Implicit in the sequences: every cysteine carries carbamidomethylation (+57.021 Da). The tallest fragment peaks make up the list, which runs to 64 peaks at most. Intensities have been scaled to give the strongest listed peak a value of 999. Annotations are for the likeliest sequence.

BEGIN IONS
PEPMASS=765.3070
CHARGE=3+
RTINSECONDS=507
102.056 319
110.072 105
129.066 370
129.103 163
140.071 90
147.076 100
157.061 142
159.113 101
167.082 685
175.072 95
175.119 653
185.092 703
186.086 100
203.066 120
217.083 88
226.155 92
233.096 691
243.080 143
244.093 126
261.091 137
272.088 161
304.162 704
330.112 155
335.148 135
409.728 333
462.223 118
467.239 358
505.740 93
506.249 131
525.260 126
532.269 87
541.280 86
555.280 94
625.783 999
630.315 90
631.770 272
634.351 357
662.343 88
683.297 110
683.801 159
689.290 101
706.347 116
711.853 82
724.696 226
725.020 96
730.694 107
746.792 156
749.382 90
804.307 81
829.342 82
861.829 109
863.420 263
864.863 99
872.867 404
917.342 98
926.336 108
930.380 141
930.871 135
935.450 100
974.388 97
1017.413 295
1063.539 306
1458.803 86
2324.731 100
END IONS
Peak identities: 175.119 is y(1), 304.162 is y(2), 662.343 is y(5), 409.728 is y(6) 2+, 467.239 is y(7) 2+, 625.783 is y(10) 2+, 683.297 is y(11) 2+, 872.867 is y(14) 2+, 930.380 is y(15) 2+, 1017.413 is y(17) 2+, 261.091 is b(2), 243.080 is b(2)-H2O, 330.112 is b(3)-H2O, 102.056 is a(1), 233.096 is a(2), 147.076 is internal SS-CO, 157.061 is internal SS-H2O, 175.072 is internal SS, 203.066 is internal SD, 217.083 is internal SE, 683.801 is y(11) 2+ isotope
Peptide call: EMSSDSEYDSDDDRTKEER, 0.99
Precursor mass error: +2.9 ppm; Source protein: Eukaryotic translation initiation factor 5B (EIF5B, O60841); Observed mass: 2292.899 Da; Order not shown by the fragments: E1-M2, S6-Y8, S10-D12, T15-E17

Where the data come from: The sample analysed here came from Homo sapiens. Shotgun proteomics response profiling was used to study the mechanisms of action of arsenic trioxide and four anticancer metallodrugs in the colon carcinoma cell lines HCT116 and SW480. This dataset holds the cytoplasmic proteome of untreated HCT116 cells, as three biological replicates each injected twice. Experimental condition: strain: HCT116; material: cultured cells; extract: cytoplasmic fraction; treatment: untreated; method: shotgun LC-MS/MS, Q Exactive. The digesting enzyme was trypsin. Fragment ions were generated by HCD.